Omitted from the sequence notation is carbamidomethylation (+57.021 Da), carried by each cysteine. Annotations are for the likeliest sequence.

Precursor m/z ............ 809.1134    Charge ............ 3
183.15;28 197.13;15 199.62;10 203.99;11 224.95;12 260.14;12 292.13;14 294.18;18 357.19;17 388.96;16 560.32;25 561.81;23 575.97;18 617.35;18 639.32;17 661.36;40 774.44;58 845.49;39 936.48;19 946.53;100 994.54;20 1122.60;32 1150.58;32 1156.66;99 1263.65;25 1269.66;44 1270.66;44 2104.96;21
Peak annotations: b2 = 197.13; internal YQ = 292.13; y5 = 560.32; b10 2+ = 561.81; b6 = 617.35; y6 = 661.36; y7 = 774.44; y8 = 845.49; y9 = 946.53; b9 = 994.54; b10 = 1122.60; y11 = 1156.66; b11 = 1269.66; b11 iso1 = 1270.66
Ranking:
1) PVSPHVTIYQFPITALTSIANR [very likely]
Modifications: none; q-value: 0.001

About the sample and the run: Sample details: organism: bacterioplankton community (unclassified bacteria); material: seawater, 0.2-3 µm filter fraction (free-living bacteria); setting: coastal North Sea, 1 m depth, spring phytoplankton bloom; time: sampling day 7; time of day: 9 pm (late); fraction: gel slice 19. Cleaved with trypsin. Spectra were acquired by HCD fragmentation; the instrument was Q Exactive.